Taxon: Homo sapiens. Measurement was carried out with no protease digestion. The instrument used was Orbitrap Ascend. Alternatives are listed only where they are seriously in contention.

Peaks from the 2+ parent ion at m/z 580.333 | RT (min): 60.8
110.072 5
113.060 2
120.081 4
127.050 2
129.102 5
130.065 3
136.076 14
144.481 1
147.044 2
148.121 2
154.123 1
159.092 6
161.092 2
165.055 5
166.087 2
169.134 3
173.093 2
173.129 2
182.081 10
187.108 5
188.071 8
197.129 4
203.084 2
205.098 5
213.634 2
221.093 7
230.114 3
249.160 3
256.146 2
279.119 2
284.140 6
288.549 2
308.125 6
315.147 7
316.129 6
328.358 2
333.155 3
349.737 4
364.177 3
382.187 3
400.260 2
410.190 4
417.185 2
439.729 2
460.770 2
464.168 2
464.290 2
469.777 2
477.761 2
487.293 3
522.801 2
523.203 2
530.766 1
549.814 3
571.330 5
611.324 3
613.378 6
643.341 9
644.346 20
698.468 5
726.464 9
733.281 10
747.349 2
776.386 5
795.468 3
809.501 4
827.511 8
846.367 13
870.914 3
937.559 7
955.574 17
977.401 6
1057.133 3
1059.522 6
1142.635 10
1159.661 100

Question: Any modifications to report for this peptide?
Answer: No, none to report.

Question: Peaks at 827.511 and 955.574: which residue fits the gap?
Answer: Between the peaks lies a gap of 128.063, matching glutamine (Q), for which the residue mass is 128.059.

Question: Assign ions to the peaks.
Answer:
159.092 → immonium W
205.098 → y1
315.147 → y2-H2O
316.129 → y2-NH3
333.155 → y2
469.777 → b8-NH3²⁺
571.330 → prec-H2O²⁺
613.378 → b5
643.341 → y5-NH3
698.468 → a6
726.464 → b6
809.501 → b7-H2O
827.511 → b7
937.559 → b8-H2O
955.574 → b8
1159.661 → prec

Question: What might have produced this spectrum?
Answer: RSKQLLTQW
Estimated probability: 0.99